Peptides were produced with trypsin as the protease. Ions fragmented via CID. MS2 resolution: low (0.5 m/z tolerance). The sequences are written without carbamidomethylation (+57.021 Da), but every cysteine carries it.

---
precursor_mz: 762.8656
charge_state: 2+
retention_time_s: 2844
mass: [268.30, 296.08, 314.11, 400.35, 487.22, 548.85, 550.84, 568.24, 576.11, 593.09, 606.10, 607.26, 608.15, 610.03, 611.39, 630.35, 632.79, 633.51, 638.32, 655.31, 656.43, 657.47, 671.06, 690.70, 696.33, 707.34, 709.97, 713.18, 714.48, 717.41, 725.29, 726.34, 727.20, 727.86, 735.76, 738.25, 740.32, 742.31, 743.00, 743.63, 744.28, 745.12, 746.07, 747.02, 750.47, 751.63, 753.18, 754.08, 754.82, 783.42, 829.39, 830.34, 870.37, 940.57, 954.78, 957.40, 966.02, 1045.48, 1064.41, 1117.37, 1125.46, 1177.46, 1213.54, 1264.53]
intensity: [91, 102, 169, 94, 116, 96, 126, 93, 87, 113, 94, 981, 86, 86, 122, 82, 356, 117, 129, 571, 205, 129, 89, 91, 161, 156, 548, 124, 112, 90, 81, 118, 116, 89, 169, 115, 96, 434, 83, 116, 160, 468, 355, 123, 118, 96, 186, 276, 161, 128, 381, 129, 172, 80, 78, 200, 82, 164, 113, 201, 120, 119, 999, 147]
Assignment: FLFCQSSPASGPAR (prob. 99%)
Modifications: only the fixed ones; Monoisotopic mass: 1523.7191 Da; Cleavages seen: 8 of 13; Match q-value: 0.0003
Explained peaks:
- y5, 487.22
- y7, 655.31
- y8, 742.31
- y9, 829.39
- y10, 957.40
- y11, 1117.37
- y12, 1264.53
- y12^2, 632.79
- b4, 568.24
- b5, 696.33
- b6, 783.42
- b7, 870.37
- b10, 1125.46
- y7-NH3, 638.32
- y8-NH3, 725.29
- y10-NH3, 940.57
- precursor-H2O^2, 754.08
- y7 iso1, 656.43
- y9 iso1, 830.34